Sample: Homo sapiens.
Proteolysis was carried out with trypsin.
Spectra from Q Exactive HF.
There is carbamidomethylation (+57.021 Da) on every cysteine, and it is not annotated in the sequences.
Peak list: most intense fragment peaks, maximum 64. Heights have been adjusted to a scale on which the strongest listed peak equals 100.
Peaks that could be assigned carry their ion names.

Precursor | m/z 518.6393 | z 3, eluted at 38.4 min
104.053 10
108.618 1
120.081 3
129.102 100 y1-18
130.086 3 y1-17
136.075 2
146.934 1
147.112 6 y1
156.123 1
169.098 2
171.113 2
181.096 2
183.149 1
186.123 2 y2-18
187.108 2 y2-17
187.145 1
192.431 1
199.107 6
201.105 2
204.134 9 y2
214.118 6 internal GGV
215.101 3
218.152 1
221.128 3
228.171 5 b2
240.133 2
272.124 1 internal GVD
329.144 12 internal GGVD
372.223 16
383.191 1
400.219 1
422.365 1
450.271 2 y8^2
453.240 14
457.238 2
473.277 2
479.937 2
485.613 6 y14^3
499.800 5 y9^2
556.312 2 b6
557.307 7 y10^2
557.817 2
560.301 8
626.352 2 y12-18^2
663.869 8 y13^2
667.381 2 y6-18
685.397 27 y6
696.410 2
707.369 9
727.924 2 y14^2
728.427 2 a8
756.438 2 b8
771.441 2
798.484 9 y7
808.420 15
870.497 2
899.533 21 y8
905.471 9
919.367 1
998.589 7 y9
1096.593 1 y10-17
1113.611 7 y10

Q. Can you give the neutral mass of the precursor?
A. Mass (neutral) 1552.896 Da, computed as (m/z − 1.00728) × 3.

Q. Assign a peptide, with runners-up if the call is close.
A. VKGGVDVTLPRVEGK
Confidence: 99%